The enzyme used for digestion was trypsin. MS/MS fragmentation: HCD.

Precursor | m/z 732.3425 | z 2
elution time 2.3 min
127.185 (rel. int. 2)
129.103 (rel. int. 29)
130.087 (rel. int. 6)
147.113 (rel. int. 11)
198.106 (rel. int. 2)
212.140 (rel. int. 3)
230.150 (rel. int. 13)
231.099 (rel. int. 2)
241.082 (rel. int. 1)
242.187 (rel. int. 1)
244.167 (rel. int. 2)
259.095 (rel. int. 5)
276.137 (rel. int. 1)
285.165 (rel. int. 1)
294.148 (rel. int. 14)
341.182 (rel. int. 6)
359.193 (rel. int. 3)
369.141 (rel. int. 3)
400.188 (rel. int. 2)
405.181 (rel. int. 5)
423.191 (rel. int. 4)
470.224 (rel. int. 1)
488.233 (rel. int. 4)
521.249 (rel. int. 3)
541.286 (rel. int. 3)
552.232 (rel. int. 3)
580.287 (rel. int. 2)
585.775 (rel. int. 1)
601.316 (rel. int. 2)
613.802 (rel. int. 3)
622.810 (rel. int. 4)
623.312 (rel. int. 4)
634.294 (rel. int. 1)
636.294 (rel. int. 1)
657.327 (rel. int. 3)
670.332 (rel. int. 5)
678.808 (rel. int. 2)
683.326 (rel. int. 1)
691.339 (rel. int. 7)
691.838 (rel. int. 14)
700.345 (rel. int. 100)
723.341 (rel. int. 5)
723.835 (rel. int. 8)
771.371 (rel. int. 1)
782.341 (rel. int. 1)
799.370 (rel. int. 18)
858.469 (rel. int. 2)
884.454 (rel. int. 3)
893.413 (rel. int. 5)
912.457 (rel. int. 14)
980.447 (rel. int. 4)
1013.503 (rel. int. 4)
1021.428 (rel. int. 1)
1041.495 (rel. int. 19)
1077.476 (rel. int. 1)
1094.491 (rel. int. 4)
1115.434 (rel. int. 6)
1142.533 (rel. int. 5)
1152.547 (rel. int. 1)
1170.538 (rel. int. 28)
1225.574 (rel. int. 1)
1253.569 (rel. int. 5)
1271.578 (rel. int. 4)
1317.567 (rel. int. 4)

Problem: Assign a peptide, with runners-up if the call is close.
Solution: RQQQEEIEEM(ox)K
Reliability: 0.99

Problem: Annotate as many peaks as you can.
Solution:
* 147.113 = y1+
* 294.148 = y2+
* 423.191 = y3+
* 552.232 = y4+
* 285.165 = b2+
* 541.286 = b4+
* 670.332 = b5+
* 799.370 = b6+
* 400.188 = b6++
* 912.457 = b7+
* 1041.495 = b8+
* 521.249 = b8++
* 1170.538 = b9+
* 585.775 = b9++
* 1317.567 = b10+
* 129.103 = y1-H2O+
* 130.087 = y1-NH3+
* 230.150 = y2-CH4SO+
* 276.137 = y2-H2O+
* 359.193 = y3-CH4SO+
* 405.181 = y3-H2O+
* 488.233 = y4-CH4SO+
* 601.316 = y5-CH4SO+
* 782.341 = b6-NH3+
* 1253.569 = b10-CH4SO+
* 771.371 = a6+
* 884.454 = a7+
* 1013.503 = a8+
* 700.345 = p-CH4SO++
* 723.341 = p-H2O++
* 723.835 = p-NH3++